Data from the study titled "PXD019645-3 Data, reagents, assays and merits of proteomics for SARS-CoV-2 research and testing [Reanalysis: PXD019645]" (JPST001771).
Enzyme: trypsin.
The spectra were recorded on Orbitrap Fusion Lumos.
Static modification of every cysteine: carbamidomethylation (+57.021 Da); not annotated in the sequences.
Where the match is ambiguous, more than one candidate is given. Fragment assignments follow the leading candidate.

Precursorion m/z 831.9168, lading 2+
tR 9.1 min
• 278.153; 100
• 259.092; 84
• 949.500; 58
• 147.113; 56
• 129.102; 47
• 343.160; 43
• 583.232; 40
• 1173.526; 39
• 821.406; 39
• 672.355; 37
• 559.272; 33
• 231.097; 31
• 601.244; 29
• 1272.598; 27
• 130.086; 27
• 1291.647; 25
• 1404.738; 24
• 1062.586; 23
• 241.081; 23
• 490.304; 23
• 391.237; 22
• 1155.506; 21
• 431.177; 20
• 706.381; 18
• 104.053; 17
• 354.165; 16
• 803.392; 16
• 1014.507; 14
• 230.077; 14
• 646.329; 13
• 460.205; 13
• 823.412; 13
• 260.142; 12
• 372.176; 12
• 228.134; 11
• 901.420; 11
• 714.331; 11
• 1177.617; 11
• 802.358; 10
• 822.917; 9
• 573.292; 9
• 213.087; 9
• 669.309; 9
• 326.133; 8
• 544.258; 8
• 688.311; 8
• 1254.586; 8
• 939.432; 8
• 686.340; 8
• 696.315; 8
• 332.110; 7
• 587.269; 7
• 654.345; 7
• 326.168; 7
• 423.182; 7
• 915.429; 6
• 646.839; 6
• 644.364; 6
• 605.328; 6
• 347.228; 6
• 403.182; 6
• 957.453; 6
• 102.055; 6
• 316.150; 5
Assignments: y1 (147.113), y2 (278.153), y3 (391.237), y4 (490.304), y5 (605.328), y6 (706.381), y7 (821.406), y8 (949.500), y9 (1062.586), y10 (1177.617), y11 (1291.647), y11²⁺ (646.329), y12 (1404.738), b2 (259.092), b3 (372.176), b5 (601.244), b6 (714.331), b8 (957.453), b10 (1173.526), b10²⁺ (587.269), b11 (1272.598), y1-H2O (129.102), y1-NH3 (130.086), y2-H2O (260.142), y7-H2O (803.392), b2-H2O (241.081), b3-H2O (354.165), b5-H2O (583.232), b6-H2O (696.315), b8-H2O (939.432), b10-H2O (1155.506), b11-H2O (1254.586), a1 (102.055), a2 (231.097), precursor-H2O²⁺ (822.917), precursor-NH3²⁺ (823.412), internal-IN (228.134), internal-ND (230.077), internal-TDV (316.150), internal-DTD (332.110), internal-IND (343.160), internal-DTDV (431.177), internal-KDTD (460.205), imm(M) (104.053)
Hits:
#1 EEINDIKDTDVIMK 99%
Modified residues: none | Formula: C70H119N17O27S | Precursor error: +0.5 ppm | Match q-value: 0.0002 | Precursor neutral mass: 1661.819 Da